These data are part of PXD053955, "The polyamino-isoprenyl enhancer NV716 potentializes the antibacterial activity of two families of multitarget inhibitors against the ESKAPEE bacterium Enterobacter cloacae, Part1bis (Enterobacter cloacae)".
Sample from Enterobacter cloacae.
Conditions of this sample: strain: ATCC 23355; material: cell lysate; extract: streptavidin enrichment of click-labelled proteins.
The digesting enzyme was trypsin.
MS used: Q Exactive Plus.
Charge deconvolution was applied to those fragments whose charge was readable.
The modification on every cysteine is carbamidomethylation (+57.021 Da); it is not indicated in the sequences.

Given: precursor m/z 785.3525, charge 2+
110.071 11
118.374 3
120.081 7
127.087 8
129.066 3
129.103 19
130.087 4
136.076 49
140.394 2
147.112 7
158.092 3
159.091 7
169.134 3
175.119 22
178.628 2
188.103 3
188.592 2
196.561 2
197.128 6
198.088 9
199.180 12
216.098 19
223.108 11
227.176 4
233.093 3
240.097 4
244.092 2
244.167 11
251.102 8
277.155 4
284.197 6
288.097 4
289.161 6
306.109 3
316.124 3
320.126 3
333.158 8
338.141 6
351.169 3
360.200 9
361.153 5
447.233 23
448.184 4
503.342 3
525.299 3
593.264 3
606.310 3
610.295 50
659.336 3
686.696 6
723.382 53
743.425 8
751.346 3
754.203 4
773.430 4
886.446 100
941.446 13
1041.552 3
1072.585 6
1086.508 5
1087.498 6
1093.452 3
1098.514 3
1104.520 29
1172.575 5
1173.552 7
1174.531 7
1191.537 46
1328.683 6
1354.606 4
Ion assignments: y1 at 175.119 | y2 at 289.161 | y3 at 360.200 | y4 at 447.233 | y5 at 610.295 | y6 at 723.382 | y7 at 886.446 | y8 at 1104.520 | y9 at 1191.537 | y10 at 1354.606 | b2 at 129.066 | b3 at 216.098 | y1-NH3 at 158.092 | y5-NH3 at 593.264 | y8-H2O at 1086.508 | y8-NH3 at 1087.498 | y9-H2O at 1173.552 | y9-NH3 at 1174.531 | b3-H2O at 198.088 | b4-H2O at 361.153 | b5-H2O at 448.184 | a3 at 188.103 | internal SY-CO at 223.108 | internal SY-H2O at 233.093 | internal SY at 251.102 | internal YL at 277.155 | internal SW[Dioxidation]-H2O at 288.097 | internal SW[Dioxidation] at 306.109 | imm Y at 136.076 | imm W at 159.091
First choice: GASYSW[Dioxidation]YLYSANR
Posterior probability: 0.90
Other possibilities: none
Elemental formula: C71H96N18O23; Mass error: +0.6 ppm; Bond coverage: 11 of 12; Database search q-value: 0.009; Measured neutral mass: 1568.690 Da; Residues whose order the peaks leave open: G1-A2